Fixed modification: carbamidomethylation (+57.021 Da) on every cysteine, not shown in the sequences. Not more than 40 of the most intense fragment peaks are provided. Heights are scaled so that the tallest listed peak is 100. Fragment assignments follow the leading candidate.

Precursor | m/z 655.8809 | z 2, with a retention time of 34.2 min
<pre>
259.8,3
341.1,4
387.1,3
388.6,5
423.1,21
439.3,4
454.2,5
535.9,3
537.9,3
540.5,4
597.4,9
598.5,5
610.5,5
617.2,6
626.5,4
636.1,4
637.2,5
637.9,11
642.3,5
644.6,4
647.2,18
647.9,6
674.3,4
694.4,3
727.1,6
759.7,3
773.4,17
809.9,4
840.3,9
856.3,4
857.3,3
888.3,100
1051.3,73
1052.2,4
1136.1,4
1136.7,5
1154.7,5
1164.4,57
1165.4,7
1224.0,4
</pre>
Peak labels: 423.1 y3, 637.2 y5, 694.4 y6, 1154.7 y10, 341.1 b3, 454.2 b4, 617.2 b5, 674.3 b6, 773.4 b7, 888.3 b8, 1051.3 b9, 1164.4 b10, 840.3 y7-17, 1052.2 b9 isotope, 1165.4 b10 isotope
Match: RIALYGVDYLK
Match confidence: very strong, 99%
Not ruled out: nothing close
Elemental formula: C62H99N15O16; Monoisotopic mass: 1309.7394 Da; Share of listed intensity explained: 71%; Bonds covered: 9 of 10; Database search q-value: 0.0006; Protein: Formate acetyltransferase (C8U37_10680, A0A2T5IM95); Position in protein: 177-187; Organism: Trichococcus patagoniensis; Observed mass: 1309.747 Da; Order taken from the database: I2-A3

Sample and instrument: Species sampled: Trichococcus patagoniensis. Conditions of this sample: strain: DSM 18806T; material: cells; treatment: growth at 30 °C; extract: French press lysate, in-gel tryptic digest; fraction: gel slice a. Protease for the digest: trypsin. These are CID spectra acquired on LTQ Orbitrap. Fragment m/z values are accurate only to about 0.5.